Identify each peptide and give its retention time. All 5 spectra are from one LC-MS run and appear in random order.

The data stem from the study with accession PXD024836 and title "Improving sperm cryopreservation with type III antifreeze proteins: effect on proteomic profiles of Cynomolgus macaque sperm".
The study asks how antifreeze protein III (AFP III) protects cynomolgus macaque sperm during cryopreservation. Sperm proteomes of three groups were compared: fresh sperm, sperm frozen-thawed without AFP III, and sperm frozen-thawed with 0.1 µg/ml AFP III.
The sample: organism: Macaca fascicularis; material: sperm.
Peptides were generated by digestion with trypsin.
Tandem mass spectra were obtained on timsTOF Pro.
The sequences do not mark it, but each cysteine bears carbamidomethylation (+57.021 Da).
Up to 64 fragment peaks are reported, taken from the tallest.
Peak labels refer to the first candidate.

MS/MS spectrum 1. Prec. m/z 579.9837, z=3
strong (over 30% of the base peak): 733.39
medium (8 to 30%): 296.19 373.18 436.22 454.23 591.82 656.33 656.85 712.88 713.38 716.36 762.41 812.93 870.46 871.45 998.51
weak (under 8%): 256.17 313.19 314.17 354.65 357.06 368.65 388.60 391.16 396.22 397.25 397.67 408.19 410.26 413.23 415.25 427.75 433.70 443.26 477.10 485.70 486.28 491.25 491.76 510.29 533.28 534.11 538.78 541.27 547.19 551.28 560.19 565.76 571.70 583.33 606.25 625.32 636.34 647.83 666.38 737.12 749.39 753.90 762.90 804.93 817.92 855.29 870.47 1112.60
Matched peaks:
* 636.34 = y5
* 733.39 = y6 +P
* 870.46 = y7 +H
* 998.51 = y8 +Q
* 591.82 = y10++ +AL
* 656.33 = y11++ +E
* 712.88 = y12++ +L
* 762.41 = y13++ +V
* 812.93 = y14++ +T
* 716.36 = y6-NH3
* 491.25 = y8-NH3++
* 753.90 = y13-NH3++
* 296.19 = b3-H2O
* 313.19 = int(ALQ)
* 314.17 = int(LEA)
* 373.18 = int(PFQ)
* 713.38 = y12++ 13C
Peptide matches:
1. ITVLEALQHPFQVSR (near certain, 99%)
tR = 60.9 min

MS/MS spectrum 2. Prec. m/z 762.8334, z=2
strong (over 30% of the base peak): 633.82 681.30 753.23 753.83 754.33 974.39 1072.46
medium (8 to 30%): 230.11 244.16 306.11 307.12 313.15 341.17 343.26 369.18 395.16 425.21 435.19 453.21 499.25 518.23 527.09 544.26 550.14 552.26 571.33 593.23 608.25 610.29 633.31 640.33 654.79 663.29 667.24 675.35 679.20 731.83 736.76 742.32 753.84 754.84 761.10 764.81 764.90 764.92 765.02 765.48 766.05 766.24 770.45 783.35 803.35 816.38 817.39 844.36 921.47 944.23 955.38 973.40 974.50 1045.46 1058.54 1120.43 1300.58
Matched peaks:
* 244.16 = y2 +PK
* 518.23 = y4 +CN
* 681.30 = y5 +Y
* 844.36 = y6 +Y
* 973.40 = y7 +E
* 1072.46 = y8 +V
* 1300.58 = y10 +EV
* 453.21 = b4
* 341.17 = y3-NH3
* 955.38 = y7-H2O
* 435.19 = b4-H2O
* 663.29 = b6-H2O
* 753.84 = precursor-H2O++
* 754.33 = precursor-NH3++
Peptide matches:
1. HSEVVEYYCNPK (near certain, 99%)
tR = 10.7 min

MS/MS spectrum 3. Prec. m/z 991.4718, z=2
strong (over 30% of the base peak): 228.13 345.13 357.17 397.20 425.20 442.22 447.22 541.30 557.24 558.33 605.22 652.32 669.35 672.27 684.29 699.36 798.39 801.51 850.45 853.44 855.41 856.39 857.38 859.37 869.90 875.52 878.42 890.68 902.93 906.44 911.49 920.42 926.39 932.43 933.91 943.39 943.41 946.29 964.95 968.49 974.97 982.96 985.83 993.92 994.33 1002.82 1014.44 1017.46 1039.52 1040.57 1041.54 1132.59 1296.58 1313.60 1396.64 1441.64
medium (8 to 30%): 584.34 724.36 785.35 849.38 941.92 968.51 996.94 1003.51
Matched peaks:
* 684.29 = y6
* 785.35 = y7 +T
* 856.39 = y8 +A
* 943.41 = y9 +S
* 1014.44 = y10 +A
* 1313.60 = y13 +EGI
* 1441.64 = y14 +Q
* 357.17 = b3 +VQE
* 541.30 = b5 +AI
* 669.35 = b6 +Q
* 798.39 = b7 +E
* 855.41 = b8 +G
* 968.51 = b9 +I
* 1039.52 = b10 +A
* 926.39 = y9-NH3
* 1296.58 = y13-NH3
* 652.32 = b6-NH3
* 982.96 = precursor-NH3++
Peptide matches:
1. VQEAIQEGIASATM[+15.9949]FDGAK (near certain, 99%)
tR = 45.0 min

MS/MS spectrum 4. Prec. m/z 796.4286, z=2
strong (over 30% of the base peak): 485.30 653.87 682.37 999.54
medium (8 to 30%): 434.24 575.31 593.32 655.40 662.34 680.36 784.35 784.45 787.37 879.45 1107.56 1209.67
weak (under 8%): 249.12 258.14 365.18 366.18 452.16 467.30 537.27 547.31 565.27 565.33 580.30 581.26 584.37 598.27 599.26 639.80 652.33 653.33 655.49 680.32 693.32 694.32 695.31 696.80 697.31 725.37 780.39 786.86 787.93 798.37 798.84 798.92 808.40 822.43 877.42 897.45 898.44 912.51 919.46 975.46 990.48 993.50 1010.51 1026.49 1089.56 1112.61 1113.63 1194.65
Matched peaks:
* 485.30 = y4
* 584.37 = y5 +V
* 655.40 = y6 +A
* 784.45 = y7 +E
* 912.51 = y8 +Q
* 999.54 = y9 +S
* 1209.67 = y11 +PL
* 653.87 = y12++ +P
* 682.37 = y13++ +G
* 593.32 = b6
* 680.36 = b7 +S
* 1107.56 = b11
* 365.18 = b4-H2O
* 575.31 = b6-H2O
* 990.48 = b10-H2O
* 258.14 = a3
* 565.33 = a6
* 652.33 = int(PPLSQE)
Peptide matches:
1. EVGPPLSQEAVPLQK (near certain, 99%)
tR = 36.6 min

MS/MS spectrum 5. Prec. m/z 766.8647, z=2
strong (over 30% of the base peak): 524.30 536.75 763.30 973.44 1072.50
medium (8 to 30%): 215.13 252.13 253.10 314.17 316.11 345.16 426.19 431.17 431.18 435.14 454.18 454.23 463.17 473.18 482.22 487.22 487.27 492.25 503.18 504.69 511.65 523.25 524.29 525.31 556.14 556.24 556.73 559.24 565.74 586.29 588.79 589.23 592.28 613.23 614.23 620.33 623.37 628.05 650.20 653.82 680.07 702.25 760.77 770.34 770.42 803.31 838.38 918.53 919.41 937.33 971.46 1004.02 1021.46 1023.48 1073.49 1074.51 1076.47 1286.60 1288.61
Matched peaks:
* 770.42 = y7
* 503.18 = b4
* 763.30 = b6 +M[+15.9949]I
* 973.44 = b8 +PL
* 487.22 = b8++
* 1072.50 = b9 +V
* 536.75 = b9++
* 586.29 = b10++ +V
* 1286.60 = b11 +D
* 524.30 = int(PLVVD)
* 623.37 = int(PLVVDV)
Peptide matches:
1. HSDYM[+15.9949]IPLVVDVE (near certain, 98%)
tR = 59.2 min